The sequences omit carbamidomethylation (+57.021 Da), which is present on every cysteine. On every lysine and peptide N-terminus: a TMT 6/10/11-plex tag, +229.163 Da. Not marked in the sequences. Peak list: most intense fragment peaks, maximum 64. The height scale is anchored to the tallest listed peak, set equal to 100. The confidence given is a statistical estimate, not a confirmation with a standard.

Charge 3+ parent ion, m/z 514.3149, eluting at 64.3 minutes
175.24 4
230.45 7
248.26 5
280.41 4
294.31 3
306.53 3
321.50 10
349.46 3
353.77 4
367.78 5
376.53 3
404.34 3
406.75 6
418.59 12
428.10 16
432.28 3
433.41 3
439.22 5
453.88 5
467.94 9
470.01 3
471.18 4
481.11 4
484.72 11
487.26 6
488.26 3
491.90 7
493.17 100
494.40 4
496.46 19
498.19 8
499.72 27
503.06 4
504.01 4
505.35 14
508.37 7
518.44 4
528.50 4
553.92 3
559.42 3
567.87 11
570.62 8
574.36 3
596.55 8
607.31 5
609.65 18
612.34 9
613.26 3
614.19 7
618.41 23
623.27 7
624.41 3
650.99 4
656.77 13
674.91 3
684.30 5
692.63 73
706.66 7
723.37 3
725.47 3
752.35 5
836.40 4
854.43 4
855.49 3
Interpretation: KFTVTVTMR, 99%
Calculated monoisotopic mass: 1539.9213 Da
Cleavages seen: 6 of 8
Protein: Large ribosomal subunit protein bL28m (MRPL28, Q13084)
Measured neutral mass: 1539.923 Da
Order taken from the database: K1-F2, T5-V6
Identified fragments:
175.24  y1
353.77  y6++
404.34  y7++
418.59  b3++
467.94  b4++
567.87  b6++
607.31  y5
609.65  b7-H2O++
618.41  b7++

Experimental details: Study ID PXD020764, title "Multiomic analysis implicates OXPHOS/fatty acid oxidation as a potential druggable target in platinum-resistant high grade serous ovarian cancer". Origin (species): Homo sapiens. Sample details: material: cells; health: high grade serous ovarian cancer; extract: acetyl-lysine peptide enrichment (acetylome); multiplexed conditions: cell line pairs (platinum-sensitive and resistant), carboplatin 8 h, 24 h or vehicle, plus bridge channel. Cleavage enzyme: trypsin. Fragment spectra were generated by CID and measured on Orbitrap Fusion. MS2 resolution: low (0.5 m/z tolerance).